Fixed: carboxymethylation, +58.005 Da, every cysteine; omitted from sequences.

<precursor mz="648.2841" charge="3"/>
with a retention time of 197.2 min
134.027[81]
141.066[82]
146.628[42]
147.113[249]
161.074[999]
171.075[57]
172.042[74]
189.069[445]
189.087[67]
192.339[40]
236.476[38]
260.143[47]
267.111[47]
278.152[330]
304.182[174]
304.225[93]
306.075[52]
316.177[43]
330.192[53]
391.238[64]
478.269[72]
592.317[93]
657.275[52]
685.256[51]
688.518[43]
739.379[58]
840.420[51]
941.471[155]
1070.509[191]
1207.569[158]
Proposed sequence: GMESCGIHETTFNSIMK
Chance of being right: 99%
Not ruled out: none
Mods: only the fixed ones | Molecular formula: C80H127N21O29S3 | Calculated monoisotopic mass: 1941.8271 Da | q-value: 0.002
Interpreted peaks:
y1	147.113
a2	161.074
b2	189.069
y2-H2O	260.143
y2	278.152
internal SCG	306.075
y3	391.238
y4	478.269
y5	592.317
y6	739.379
y7	840.420
y8	941.471
y9	1070.509
y10	1207.569

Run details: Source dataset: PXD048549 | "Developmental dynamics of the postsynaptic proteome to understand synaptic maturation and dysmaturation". Species listed for the study: Callithrix jacchus and Mus musculus. Conditions of this sample: health: normal; time: adult; extract: postsynaptic density fraction. Digestion protease: trypsin. The measurements used Q Exactive HF-X as the mass spectrometer and HCD for fragmentation.